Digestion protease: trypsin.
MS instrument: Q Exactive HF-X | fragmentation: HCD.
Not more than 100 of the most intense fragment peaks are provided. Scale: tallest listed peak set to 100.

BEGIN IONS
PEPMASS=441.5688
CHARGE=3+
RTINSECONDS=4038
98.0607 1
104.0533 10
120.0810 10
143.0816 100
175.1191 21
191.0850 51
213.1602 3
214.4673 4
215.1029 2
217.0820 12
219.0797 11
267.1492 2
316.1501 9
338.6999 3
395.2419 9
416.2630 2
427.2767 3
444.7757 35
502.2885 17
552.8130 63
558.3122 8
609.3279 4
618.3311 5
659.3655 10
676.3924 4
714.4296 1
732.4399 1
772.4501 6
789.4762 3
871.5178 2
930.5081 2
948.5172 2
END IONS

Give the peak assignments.
104.0533 = imm. M, 175.1191 = y1, 191.0850 = a2, 213.1602 = internal VL, 215.1029 = internal DV, 217.0820 = internal TD, 219.0797 = b2, 316.1501 = internal TDV, 338.6999 = y5++, 395.2419 = y6++, 427.2767 = y3-NH3, 444.7757 = y7++, 502.2885 = y8++, 552.8130 = y9++, 558.3122 = y4-NH3, 609.3279 = y10-H2O++, 618.3311 = y10++, 659.3655 = y5-NH3, 676.3924 = y5, 772.4501 = y6-NH3, 789.4762 = y6, 871.5178 = y7-NH3

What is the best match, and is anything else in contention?
1. SMTDVLTMLRR | 99%